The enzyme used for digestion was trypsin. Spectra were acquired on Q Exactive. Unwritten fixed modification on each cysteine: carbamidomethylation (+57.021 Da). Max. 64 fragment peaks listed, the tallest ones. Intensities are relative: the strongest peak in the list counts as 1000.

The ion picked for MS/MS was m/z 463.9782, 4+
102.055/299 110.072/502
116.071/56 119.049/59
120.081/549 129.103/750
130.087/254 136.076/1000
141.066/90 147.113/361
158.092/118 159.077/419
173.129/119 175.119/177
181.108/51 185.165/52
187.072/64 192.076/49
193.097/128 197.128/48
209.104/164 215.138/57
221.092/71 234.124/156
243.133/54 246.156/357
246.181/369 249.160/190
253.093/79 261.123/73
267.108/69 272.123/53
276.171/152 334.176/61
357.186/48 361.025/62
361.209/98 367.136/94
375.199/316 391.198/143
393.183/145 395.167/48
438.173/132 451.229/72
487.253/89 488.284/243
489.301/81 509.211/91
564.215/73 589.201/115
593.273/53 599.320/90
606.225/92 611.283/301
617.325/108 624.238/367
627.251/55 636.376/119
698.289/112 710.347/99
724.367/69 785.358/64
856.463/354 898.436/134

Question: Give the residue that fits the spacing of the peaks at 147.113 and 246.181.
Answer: A residue mass of 99.068, that of valine (V), matches the observed gap of 99.068.

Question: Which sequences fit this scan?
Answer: DAAHDGGPYIGYFKDVK
Assignment confidence: 99%

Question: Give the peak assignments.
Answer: 110.072 -> immonium H, 120.081 -> immonium F, 129.103 -> y1-H2O, 130.087 -> y1-NH3, 136.076 -> immonium Y, 147.113 -> y1, 159.077 -> a2, 181.108 -> y3++, 187.072 -> b2, 193.097 -> internal-GY-CO, 209.104 -> internal-AH, 221.092 -> internal-GY, 246.181 -> y2, 253.093 -> internal-HD, 261.123 -> internal-PY, 276.171 -> internal-FK, 334.176 -> internal-YIG, 361.209 -> y3, 367.136 -> internal-HDGG, 391.198 -> internal-FKD, 395.167 -> b4, 489.301 -> y4, 606.225 -> b7-H2O, 624.238 -> b7, 636.376 -> y5, 856.463 -> y7